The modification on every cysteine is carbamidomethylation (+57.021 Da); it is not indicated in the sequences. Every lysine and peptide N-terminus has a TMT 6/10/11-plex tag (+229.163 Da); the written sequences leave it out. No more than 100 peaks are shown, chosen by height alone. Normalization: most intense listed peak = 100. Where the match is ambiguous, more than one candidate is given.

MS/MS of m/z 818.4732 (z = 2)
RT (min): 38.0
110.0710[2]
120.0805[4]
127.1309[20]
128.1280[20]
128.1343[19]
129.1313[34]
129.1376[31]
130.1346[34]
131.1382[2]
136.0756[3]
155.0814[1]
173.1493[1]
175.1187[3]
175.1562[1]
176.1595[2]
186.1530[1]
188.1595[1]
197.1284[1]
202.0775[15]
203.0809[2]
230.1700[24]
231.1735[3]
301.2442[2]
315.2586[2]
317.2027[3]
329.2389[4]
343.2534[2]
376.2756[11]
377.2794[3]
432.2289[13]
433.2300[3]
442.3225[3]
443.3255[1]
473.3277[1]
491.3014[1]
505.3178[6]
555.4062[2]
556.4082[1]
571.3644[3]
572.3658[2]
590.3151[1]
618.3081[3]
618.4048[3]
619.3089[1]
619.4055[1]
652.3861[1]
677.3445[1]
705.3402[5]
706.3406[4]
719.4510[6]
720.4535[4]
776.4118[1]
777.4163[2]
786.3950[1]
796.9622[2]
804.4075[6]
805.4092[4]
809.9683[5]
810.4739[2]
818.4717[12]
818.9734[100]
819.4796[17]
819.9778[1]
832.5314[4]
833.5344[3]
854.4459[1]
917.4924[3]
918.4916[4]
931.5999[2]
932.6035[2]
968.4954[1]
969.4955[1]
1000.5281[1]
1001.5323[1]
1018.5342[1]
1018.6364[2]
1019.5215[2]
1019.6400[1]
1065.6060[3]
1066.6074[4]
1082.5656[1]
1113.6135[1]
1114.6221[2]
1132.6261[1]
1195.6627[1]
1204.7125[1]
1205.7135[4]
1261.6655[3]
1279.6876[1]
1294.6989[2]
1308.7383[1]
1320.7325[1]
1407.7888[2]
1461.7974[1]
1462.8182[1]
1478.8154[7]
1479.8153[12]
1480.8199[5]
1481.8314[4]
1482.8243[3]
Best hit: SDWSVITLEK
Assignment confidence: 99%
Elemental formula: C69[13C]8H124N14[15N]2O22 | Mass error: +2.0 ppm | Share of listed intensity explained: 55% | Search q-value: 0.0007 | From protein: DUF1349 domain-containing protein (EU348_21120, A0A411DT31) | Residues: 126-135 | Order taken from the database: none
Ions assigned:
ion	m/z
reporter ion	127.1309
reporter ion	128.1280
reporter ion	128.1343
reporter ion	129.1313
reporter ion	129.1376
reporter ion	130.1346
reporter ion	131.1382
whole tag	230.1700
whole tag isotope	231.1735
b1	317.2027
y1	376.2756
y1 isotope	377.2794
b2	432.2289
b2 isotope	433.2300
y2	505.3178
a3	590.3151
b3	618.3081
y3	618.4048
b3 isotope	619.3089
y3 isotope	619.4055
a4	677.3445
b4	705.3402
b4 isotope	706.3406
y4	719.4510
y4 isotope	720.4535
a5	776.4118
b5-H2O	786.3950
b5	804.4075
b5 isotope	805.4092
precursor-NH3++	809.9683
precursor-NH3++ isotope	810.4739
precursor++	818.4717
y5	832.5314
y5 isotope	833.5344
b6	917.4924
y6	931.5999
y6 isotope	932.6035
b7-H2O	1000.5281
b7-H2O isotope	1001.5323
b7	1018.5342
y7	1018.6364
y7 isotope	1019.6400
b8-H2O	1113.6135
b8-H2O isotope	1114.6221
y8	1204.7125

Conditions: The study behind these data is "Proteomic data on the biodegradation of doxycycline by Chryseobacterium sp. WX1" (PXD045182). Sample origin: Chryseobacterium sp. P567. Sample conditions: strain: WX1; material: cells; time: 24 h; medium: doxycycline degradation medium. Cleaved with trypsin. Recorded with HCD fragmentation (instrument: Orbitrap Exploris 480).